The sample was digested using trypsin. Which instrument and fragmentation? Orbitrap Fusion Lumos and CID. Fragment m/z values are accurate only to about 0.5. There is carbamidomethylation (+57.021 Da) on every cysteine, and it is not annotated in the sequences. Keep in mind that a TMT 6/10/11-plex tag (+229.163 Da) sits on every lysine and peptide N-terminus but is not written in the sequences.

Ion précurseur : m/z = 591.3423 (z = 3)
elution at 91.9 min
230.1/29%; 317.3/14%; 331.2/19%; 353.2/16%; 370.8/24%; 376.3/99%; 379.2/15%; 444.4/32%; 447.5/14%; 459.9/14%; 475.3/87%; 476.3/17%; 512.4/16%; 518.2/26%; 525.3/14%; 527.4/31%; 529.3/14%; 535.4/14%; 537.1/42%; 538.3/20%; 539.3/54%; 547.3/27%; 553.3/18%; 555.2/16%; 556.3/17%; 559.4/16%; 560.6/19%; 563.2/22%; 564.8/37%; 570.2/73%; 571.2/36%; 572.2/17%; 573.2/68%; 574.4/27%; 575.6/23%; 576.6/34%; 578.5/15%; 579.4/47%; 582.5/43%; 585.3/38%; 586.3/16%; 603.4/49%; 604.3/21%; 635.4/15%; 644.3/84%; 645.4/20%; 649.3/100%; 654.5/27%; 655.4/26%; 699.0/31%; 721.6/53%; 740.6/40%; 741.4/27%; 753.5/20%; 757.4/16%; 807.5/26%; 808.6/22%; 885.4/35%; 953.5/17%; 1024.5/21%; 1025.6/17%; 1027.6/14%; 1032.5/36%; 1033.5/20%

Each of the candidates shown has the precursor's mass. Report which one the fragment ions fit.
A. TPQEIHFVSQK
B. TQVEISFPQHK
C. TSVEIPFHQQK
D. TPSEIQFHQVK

D, which is TPSEIQFHQVK. Matched fragment ions of the b and y series: 5 for A, 5 for B, 5 for C and 16 for D.

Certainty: high, 99%
Peaks accounted for:
- y1, 376.3
- y2, 475.3
- y3, 603.4
- y4, 740.6
- y5(2+), 444.4
- y7(2+), 564.8
- y10(2+), 721.6
- b1, 331.2
- b4, 644.3
- b5, 757.4
- b5(2+), 379.2
- b6, 885.4
- b7, 1032.5
- b9(2+), 649.3
- b10(2+), 699.0
- y2 13C, 476.3
- y3 13C, 604.3
- b4 13C, 645.4
- b7 13C, 1033.5